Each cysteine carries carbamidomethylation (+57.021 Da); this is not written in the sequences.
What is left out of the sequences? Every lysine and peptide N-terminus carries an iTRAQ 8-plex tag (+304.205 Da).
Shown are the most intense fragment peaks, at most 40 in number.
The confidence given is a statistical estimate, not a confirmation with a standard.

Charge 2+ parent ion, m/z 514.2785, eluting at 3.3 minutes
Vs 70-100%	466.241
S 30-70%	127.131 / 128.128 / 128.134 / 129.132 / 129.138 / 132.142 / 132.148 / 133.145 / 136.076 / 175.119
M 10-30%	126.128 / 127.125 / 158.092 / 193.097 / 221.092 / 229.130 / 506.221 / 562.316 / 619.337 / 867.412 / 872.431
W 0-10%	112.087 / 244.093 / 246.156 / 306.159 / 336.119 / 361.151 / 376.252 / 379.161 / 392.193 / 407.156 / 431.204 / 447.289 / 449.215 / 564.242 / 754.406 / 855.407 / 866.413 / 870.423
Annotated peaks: 112.087 = imm. R-NH3, 136.076 = imm. Y, 158.092 = y1-NH3, 175.119 = y1, 229.130 = y2-NH3, 244.093 = internal ADG, 246.156 = y2, 336.119 = internal DGY, 376.252 = b1, 392.193 = y3-NH3, 407.156 = internal ADGY, 447.289 = b2, 449.215 = y4-NH3, 466.241 = y4, 562.316 = b3, 564.242 = y5-NH3, 619.337 = b4
ID: AADGYAR (very high, 99%)
Molecular formula: C37[13C]7H70N13[15N]O14
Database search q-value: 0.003
Cleavage: one end was not made by the enzyme
Residues whose order the peaks leave open: none

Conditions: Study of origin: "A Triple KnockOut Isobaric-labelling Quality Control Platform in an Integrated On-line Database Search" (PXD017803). The sample under study is from Saccharomyces cerevisiae. Protease used: trypsin. Which fragmentation method? HCD.